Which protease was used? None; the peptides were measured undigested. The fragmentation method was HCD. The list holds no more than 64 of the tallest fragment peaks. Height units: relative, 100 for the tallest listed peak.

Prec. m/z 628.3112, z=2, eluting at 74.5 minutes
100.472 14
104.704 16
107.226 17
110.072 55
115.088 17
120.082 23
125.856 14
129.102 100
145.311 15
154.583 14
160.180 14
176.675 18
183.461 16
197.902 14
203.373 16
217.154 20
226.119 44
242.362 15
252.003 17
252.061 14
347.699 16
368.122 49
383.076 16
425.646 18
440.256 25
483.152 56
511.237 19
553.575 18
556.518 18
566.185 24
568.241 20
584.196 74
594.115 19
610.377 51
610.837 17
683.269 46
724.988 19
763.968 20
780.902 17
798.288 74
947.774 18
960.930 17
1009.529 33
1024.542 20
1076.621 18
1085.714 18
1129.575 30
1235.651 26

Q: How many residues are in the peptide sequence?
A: The peptide has 11 residues.

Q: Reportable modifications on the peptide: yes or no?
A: The answer is no.

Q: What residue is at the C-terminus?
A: The residue is valine (V).

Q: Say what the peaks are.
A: imm(H) = 110.072, y2 = 217.154, b3 = 368.122, b4 = 483.152, b9-H2O^2+ = 511.237, b5-H2O = 566.185, b5 = 584.196, b6 = 683.269, b7 = 798.288

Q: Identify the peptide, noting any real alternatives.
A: DDHDTVDKIVV (secure, 99%)

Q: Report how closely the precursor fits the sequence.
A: Theory gives m/z 628.3119; the error is then -1.1 ppm.

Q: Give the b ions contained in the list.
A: b3, b4, b5, b6 and b7.